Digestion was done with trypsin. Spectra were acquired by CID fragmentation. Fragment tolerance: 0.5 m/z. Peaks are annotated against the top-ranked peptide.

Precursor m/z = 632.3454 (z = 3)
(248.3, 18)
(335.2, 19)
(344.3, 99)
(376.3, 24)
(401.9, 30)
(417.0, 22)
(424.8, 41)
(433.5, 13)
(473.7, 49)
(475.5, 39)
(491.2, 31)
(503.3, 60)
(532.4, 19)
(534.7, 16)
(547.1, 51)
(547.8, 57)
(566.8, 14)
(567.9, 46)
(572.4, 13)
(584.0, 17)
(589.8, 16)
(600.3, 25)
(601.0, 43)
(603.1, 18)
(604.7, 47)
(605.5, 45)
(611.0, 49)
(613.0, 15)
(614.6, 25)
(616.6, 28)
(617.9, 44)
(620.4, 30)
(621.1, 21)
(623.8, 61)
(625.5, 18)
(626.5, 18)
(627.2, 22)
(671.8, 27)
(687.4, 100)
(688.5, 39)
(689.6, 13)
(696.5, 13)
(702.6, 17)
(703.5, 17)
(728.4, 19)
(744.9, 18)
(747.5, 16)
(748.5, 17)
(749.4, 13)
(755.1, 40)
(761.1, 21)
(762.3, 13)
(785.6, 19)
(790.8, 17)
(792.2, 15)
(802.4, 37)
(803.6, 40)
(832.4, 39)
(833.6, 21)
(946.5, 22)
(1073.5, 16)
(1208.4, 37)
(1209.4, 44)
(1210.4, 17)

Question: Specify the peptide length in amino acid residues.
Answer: Number of residues: 13.

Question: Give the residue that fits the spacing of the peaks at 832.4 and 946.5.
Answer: The step is 114.1; asparagine (N) has residue mass 114.0 and matches it.

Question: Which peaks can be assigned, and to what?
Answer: 376.3 = y1, 491.2 = y2, 687.4 = y4, 344.3 = y4^2, 802.4 = y5, 401.9 = y5^2, 475.5 = y6^2, 532.4 = y7^2, 503.3 = b3, 832.4 = b6, 417.0 = b6^2, 946.5 = b7, 473.7 = b7^2, 547.1 = b8^2, 604.7 = b9^2, 572.4 = y3-H2O, 688.5 = y4 isotope, 833.6 = b6 isotope

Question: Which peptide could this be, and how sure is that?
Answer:
  (tmt)-VSSESINFDPVDK(tmt) - 99%

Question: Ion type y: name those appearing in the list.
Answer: y1, y2, y4, y5, y6 and y7.

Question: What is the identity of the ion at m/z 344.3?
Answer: The identity of the m/z 344.3 peak is y4^2: the last 4 residues (PVDK), charge 2+.